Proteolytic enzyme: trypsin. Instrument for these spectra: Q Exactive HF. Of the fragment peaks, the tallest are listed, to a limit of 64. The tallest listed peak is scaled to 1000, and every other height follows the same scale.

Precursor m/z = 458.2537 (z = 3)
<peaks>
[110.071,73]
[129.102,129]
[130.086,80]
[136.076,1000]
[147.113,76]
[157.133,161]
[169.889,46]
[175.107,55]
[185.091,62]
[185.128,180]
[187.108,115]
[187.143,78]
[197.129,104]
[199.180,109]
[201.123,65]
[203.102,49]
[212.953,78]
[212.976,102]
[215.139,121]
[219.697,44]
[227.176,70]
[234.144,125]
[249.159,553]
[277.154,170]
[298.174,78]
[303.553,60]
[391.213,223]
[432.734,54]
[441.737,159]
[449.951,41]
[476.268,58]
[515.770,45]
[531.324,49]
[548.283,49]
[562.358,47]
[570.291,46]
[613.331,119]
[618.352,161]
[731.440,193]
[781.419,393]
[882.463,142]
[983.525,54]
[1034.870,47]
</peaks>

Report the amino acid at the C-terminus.
K = lysine.

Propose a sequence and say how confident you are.
YLLTTPAHIESK (prob. 0.99)

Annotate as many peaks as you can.
147.113 (y1), 234.144 (y2), 476.268 (y4), 613.331 (y5), 781.419 (y7), 391.213 (y7++), 882.463 (y8), 441.737 (y8++), 277.154 (b2), 129.102 (y1-H2O), 130.086 (y1-NH3), 432.734 (y8-H2O++), 249.159 (a2), 175.107 (TT-CO internal), 185.091 (TT-H2O internal), 187.143 (LT-CO internal), 197.129 (LT-H2O internal), 199.180 (LL-CO internal), 203.102 (TT internal), 215.139 (LT internal), 227.176 (LL internal), 548.283 (PAHIE internal), 110.071 (immonium H), 136.076 (immonium Y)